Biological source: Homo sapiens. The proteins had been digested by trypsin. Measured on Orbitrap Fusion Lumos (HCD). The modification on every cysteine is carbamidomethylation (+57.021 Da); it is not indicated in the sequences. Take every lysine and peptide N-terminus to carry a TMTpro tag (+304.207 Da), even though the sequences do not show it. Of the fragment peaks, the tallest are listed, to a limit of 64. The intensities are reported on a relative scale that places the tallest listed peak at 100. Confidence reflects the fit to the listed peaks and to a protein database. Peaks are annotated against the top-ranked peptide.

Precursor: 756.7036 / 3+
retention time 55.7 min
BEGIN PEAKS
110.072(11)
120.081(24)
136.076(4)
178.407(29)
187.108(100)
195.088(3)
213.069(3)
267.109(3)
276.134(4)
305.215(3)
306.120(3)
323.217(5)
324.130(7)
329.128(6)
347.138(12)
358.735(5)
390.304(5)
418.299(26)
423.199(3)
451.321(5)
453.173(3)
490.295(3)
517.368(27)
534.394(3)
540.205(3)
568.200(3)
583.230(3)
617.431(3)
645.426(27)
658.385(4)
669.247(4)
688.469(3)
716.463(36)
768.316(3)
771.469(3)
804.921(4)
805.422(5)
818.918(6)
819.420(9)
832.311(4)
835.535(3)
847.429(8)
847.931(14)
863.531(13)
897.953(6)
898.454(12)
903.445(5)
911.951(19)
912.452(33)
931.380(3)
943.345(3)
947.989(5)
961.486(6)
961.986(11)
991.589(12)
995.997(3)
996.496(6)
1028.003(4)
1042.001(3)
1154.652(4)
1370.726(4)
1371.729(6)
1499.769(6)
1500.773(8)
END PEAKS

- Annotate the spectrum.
    187.11 y2
  716.46 b4
  912.45 b13^2+i
  645.43 b3
  517.37 b2
  418.30 b1
  120.08 immonium F
  911.95 b13^2
  847.93 b12^2+i
  863.53 b5
  991.59 b6
  347.14 y3
  110.07 immonium H
  961.99 b14^2+i
  819.42 b11^2+i
  847.43 b12^2
  1500.77 b10+i
  324.13 internal EHG
  961.49 b14^2
  1499.77 b10
  1371.73 b9+i
  818.92 b11^2
  329.13 y3-H2O
  903.45 b13-NH3^2
  390.30 a1
  1370.73 b9
  136.08 immonium Y
  1154.65 b7
  276.13 internal FQ
  305.22 whole tag
  195.09 internal HG
  423.20 internal HGEV
  267.11 internal EH
  306.12 internal EHG-H2O
  768.32 y13-NH3^2
  453.17 internal EHGE
  688.47 a4
  617.43 a3
  835.54 a5

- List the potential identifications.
  1. LVQAFQYTDEHGEVCPA, 0.99